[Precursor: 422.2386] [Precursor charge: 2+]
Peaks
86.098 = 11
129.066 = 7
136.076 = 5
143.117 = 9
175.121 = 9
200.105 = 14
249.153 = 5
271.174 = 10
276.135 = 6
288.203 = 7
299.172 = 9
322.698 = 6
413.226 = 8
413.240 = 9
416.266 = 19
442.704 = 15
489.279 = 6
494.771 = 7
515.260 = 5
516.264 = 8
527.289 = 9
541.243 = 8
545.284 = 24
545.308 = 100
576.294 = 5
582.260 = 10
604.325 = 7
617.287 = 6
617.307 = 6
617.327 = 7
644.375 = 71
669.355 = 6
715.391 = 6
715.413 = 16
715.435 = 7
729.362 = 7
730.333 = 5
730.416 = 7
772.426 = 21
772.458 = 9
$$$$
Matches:
- AGAVEQLR (0.98)
PTMs: none | Molecular formula: C35H62N12O12 | Theoretical neutral mass: 842.4610 Da | Precursor mass error: +1.9 ppm | Explained intensity: 62% | Backbone bonds with an ion: 7 of 7 | Taxon: Homo sapiens | Neutral mass: 842.463 Da
Peak annotations:
86.098,immonium L/I
129.066,b2
175.121,y1
200.105,b3
271.174,y2-NH3
288.203,y2
299.172,b4
413.226,precursor-H2O²⁺
416.266,y3
527.289,y4-H2O
545.308,y4
644.375,y5
669.355,b7
715.413,y6
772.426,y7

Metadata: Sample source (organism): Homo sapiens. Deep one-shot shotgun proteome profiling of an adult human dermal fibroblast cell line using a two-meter monolithic silica C18 capillary column without prefractionation. Triplicate measurements were merged to build a customised protein database for a project on iPS cells. Digest: trypsin. Instrument for these spectra: TripleTOF 5600.